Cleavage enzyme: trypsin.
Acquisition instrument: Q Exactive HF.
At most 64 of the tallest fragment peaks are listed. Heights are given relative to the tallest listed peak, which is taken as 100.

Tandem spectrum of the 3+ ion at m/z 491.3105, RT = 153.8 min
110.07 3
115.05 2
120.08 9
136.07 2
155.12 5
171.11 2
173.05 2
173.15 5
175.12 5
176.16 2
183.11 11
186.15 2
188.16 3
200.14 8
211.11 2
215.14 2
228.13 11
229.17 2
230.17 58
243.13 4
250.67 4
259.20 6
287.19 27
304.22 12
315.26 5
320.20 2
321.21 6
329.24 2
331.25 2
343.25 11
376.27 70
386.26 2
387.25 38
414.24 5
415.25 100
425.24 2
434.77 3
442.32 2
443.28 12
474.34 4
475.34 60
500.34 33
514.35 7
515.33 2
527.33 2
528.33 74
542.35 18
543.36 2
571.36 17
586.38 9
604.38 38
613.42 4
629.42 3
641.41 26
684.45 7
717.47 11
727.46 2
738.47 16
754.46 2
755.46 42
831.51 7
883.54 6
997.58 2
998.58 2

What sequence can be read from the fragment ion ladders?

The precursor at m/z 491.3105 with charge 3+ has a neutral mass of 1470.910 Da.

For the y series, read from the C-terminus and start from water plus a proton (19.018):
y1 376.27: +357.25 = K(+229.16)
y2 475.34: +99.07 = V
y3 604.38: +129.04 = E
y4 717.47: +113.09 = L/I
y5 831.51: +114.04 = N
MH+ minus the last y ion: 640.41 = unidentified residues

Take a proton (1.007) as the start and read the b series from the N-terminus:
b1 287.19: +286.18 = G with the terminal +229.16
b2 415.25: +128.06 = Q
b3 528.33: +113.08 = L/I
b4 641.41: +113.08 = L/I
b5 755.46: +114.05 = N
b7 997.58: +242.12 = perhaps E + L/I, or N + Q (order unknown)
From the final b ion to the whole peptide (MH+ minus water): 456.33 = perhaps K(+229.16) + V (order unknown)

Peptide match [+229.1629]-GQILNLEVK[+229.1629]; calc. mass 1470.918 Da. Note that the steps do not separate L from I.

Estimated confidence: 99%
Explained peaks: int. LN-CO 200.14; int. LE-CO 215.14; int. LN 228.13; intact tag 230.17; int. LE 243.13; a1 259.20; b1 287.19; y1 376.27; a2 387.25; b2 415.25; y2 475.34; a3 500.34; b3 528.33; y3-H2O 586.38; y3 604.38; a4 613.42; b4 641.41; y4 717.47; a5 727.46; b5 755.46; y5 831.51; b7 997.58; b7 13C 998.58